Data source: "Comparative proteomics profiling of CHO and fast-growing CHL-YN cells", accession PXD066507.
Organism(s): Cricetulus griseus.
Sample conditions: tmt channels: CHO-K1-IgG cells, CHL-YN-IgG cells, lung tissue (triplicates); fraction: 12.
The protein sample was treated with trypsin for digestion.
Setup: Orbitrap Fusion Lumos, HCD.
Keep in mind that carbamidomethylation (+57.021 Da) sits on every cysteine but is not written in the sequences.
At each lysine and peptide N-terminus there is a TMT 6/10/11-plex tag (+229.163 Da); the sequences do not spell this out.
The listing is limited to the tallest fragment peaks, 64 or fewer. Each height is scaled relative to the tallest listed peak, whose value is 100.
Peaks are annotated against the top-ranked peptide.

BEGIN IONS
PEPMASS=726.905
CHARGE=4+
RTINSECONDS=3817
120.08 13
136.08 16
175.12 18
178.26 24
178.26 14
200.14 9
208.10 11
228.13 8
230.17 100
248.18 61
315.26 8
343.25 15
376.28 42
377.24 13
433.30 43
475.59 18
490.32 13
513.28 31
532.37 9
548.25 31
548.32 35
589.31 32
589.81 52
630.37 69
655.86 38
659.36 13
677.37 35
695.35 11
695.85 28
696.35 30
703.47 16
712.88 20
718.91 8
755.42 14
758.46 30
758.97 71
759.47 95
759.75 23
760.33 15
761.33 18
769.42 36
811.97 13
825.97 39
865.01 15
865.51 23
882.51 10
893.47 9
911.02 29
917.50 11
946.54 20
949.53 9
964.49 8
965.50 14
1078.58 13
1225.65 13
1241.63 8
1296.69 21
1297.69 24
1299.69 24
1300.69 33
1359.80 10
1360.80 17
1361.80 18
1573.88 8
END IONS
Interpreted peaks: [(120.08, "Imm-F"), (136.08, "Imm-Y"), (175.12, "y1"), (230.17, "tag ion"), (315.26, "a1"), (343.25, "b1"), (589.31, "b8++"), (630.37, "b4"), (695.35, "b10++"), (758.46, "y12++")]
Assignment: LTADFREDPDPLKVNLGVGAYR (0.60); else something unlisted (0.40)
Neutral mass: 2903.591 Da